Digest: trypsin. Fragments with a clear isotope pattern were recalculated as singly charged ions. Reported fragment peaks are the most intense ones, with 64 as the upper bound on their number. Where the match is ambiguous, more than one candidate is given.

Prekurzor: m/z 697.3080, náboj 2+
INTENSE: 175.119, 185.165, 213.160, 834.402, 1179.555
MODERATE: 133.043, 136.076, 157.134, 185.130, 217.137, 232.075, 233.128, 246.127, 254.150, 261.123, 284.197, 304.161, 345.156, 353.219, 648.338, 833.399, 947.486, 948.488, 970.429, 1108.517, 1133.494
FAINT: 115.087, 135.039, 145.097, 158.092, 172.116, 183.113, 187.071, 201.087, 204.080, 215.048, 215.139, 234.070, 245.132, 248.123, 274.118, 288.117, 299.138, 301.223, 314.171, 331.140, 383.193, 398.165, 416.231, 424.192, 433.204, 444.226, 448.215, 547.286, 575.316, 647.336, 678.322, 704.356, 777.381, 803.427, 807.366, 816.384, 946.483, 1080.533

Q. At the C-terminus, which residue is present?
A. R, arginine.

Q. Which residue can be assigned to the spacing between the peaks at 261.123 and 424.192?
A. Taking the difference yields 163.069, in agreement with tyrosine (Y), residue mass 163.063.

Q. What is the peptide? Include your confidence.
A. YPYYEMVASDR - firm, 99%

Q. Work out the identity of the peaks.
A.
175.119 → y1
448.215 → y4
547.286 → y5
678.322 → y6
807.366 → y7
970.429 → y8
1133.494 → y9
261.123 → b2
424.192 → b3
158.092 → y1-NH3
233.128 → a2
136.076 → imm(Y)

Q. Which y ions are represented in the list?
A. y1, y4, y5, y6, y7, y8 and y9.

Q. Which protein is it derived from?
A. Hypoxia up-regulated protein 1 (LOC126910758, A0A9R0DNN6, Spodoptera frugiperda), residues 114 to 124; number of other genes with the same peptide: 1.